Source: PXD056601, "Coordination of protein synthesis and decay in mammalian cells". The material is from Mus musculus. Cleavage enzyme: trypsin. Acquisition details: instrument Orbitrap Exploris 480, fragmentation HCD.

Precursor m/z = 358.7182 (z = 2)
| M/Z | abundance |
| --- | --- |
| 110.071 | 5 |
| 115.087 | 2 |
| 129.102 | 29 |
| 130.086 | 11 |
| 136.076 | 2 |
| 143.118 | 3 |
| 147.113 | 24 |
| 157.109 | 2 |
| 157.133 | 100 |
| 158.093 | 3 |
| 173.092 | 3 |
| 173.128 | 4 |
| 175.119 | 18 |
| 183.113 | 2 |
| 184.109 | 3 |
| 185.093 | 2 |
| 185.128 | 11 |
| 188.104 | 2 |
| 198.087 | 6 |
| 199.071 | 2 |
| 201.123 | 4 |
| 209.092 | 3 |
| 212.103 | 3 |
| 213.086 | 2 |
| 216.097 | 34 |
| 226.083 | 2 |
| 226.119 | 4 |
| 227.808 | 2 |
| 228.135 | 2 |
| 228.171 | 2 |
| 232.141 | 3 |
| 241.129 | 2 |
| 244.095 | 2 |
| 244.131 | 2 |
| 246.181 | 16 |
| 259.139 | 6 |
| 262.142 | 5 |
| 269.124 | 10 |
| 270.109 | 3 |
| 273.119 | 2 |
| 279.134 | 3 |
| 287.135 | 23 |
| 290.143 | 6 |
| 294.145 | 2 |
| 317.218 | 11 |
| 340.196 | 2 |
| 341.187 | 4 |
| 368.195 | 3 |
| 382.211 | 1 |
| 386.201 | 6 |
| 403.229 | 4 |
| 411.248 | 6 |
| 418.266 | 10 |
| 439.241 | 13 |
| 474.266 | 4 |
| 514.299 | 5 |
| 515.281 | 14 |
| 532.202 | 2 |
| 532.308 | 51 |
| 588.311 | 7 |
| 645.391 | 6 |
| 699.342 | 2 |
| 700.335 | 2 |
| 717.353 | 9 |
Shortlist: {"AINTAVK": 0.99}
Elemental formula: C31H57N9O10 | Precursor mass error: -1.4 ppm | Backbone bonds with an ion: 6 of 6 | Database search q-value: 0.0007 | Protein match: Cytoplasmic dynein 1 heavy chain 1 (Dync1h1, Q9JHU4) | Position in protein: 4081-4087 | Species: Mus musculus | Order taken from the database: none
Annotated peaks:
ion	m/z
y1	147.113
y2	246.181
y3	317.218
y4	418.266
y5	532.308
y6	645.391
b2	185.128
y1-H2O	129.102
y1-NH3	130.086
y2-H2O	228.171
y4-NH3++	201.123
y5-H2O	514.299
y5-NH3	515.281
b4-H2O	382.211
a2	157.133
TA internal	173.092
NT-CO internal	188.104
NT-H2O internal	198.087
NT internal	216.097
IN internal	228.135
NTA-H2O internal	269.124
NTA internal	287.135
NTAV internal	386.201
Looks chimeric with: LDKENAIDR (3+, m/z 358.52): y1 175.119, y2 290.143, y3 403.229, y4 474.266, y5 588.311, y6 717.353